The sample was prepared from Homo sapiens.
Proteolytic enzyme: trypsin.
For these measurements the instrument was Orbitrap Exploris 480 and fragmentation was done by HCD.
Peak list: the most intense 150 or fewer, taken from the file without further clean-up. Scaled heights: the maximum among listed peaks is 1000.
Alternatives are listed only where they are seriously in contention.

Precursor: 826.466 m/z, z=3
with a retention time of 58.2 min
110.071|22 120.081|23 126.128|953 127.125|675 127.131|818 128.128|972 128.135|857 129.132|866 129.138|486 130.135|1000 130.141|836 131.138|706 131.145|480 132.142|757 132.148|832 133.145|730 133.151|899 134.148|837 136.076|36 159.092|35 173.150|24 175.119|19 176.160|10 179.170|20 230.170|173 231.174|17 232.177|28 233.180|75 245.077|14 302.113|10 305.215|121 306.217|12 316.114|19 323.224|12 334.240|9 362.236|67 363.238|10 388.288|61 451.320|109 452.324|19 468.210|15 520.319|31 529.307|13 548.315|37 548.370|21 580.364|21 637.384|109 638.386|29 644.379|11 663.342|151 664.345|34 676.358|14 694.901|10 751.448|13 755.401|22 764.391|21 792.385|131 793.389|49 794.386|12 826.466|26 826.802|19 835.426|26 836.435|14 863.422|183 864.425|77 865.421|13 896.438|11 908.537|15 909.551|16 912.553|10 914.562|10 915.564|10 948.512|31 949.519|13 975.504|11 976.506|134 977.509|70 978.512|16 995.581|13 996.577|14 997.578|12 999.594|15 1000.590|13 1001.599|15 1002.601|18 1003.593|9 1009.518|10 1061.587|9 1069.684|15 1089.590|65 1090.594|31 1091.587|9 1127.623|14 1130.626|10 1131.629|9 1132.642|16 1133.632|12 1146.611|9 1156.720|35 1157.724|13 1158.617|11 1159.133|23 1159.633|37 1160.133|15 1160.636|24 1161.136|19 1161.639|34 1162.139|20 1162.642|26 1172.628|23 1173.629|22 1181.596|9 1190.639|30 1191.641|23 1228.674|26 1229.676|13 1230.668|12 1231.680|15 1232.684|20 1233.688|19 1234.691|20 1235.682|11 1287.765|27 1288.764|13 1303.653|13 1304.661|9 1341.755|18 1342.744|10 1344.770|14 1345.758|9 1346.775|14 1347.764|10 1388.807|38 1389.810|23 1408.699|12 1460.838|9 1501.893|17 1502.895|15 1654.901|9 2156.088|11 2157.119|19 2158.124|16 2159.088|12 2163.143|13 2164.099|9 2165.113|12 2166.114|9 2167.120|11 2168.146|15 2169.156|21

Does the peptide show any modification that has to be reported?
Yes, list a TMTpro tag on the N-terminus, a TMTpro tag on K11 and a TMTpro tag on K14.

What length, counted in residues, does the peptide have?
14 amino acid residues.

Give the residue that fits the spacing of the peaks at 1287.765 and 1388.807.
The peaks are 101.042 apart, matching threonine (T) with residue mass 101.048.

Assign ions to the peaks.
451.320	y_1 +K[+304.2071]
580.364	y_2 +E
637.384	y_3 +G
1069.684	y_4 +K[+304.2071]
1156.720	y_5 +S
1287.765	y_6 +M
644.379	y_6 2+
1388.807	y_7 +T
694.901	y_7 2+
1501.893	y_8 +L
751.448	y_8 2+
362.236	b_1 +[+304.2071]-G
548.315	b_2 +W
663.342	b_3 +D
792.385	b_4 +E
863.422	b_5 +A
976.506	b_6 +L
1089.590	b_7 +L
1190.639	b_8 +T
1408.699	b_10 +MS
1172.628	b_8-H2O
334.240	a_1
520.319	a_2
764.391	a_4
835.426	a_5
948.512	a_6
1162.642	a_8
826.466	precursor 3+
245.077	DE internal
302.113	WD internal
316.114	DEA internal
159.092	Imm-W
305.215	tag ion
126.128	reporter ion
127.125	reporter ion
127.131	reporter ion
128.128	reporter ion
128.135	reporter ion
129.132	reporter ion
129.138	reporter ion
130.135	reporter ion
130.141	reporter ion
131.138	reporter ion
131.145	reporter ion
132.142	reporter ion
132.148	reporter ion
133.145	reporter ion
133.151	reporter ion
134.148	reporter ion
306.217	tag ion M+1
363.238	b_1 M+1
452.324	y_1 M+1
638.386	y_3 M+1
664.345	b_3 M+1
793.389	b_4 M+1
794.386	b_4 M+2
826.802	precursor 3+ M+1
836.435	a_5 M+1
864.425	b_5 M+1
865.421	b_5 M+2
949.519	a_6 M+1
977.509	b_6 M+1
978.512	b_6 M+2
1090.594	b_7 M+1
1157.724	y_5 M+1
1173.629	b_8-H2O M+1
1191.641	b_8 M+1
1288.764	y_6 M+1
1389.810	y_7 M+1
1502.895	y_8 M+1

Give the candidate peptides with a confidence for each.
[+304.2071]-GWDEALLTMSK[+304.2071]GEK[+304.2071] [0.99]

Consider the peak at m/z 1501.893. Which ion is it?
m/z 1501.893 is assigned as y_8, that is, the last 8 residues (LTMSKGEK), charge 1+.

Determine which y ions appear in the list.
y1, y2, y3, y4, y5, y6, y7 and y8.